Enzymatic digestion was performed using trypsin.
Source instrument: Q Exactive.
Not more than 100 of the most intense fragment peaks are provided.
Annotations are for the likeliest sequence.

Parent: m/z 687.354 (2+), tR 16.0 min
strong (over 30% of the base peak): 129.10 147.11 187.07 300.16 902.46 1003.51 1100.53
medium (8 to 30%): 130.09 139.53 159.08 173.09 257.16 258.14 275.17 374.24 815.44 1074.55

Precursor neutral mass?
From (m/z − 1.00728) × 2 we get 1372.693 Da.

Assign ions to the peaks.
129.10 y1-H2O, 130.09 y1-NH3, 147.11 y1, 159.08 a2, 173.09 int(AT), 187.07 b2, 257.16 y2-H2O, 258.14 y2-NH3, 275.17 y2, 300.16 b3, 374.24 y3, 815.44 y7, 902.46 y8, 1003.51 y9, 1074.55 y10

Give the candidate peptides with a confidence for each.
GELATSNAQQVQK
Estimated confidence: 99%

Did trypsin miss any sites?
Count: 0.

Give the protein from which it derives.
3-keto-5-aminohexanoate cleavage protein (Pden_0471, A1AZ89), residues 265 to 277.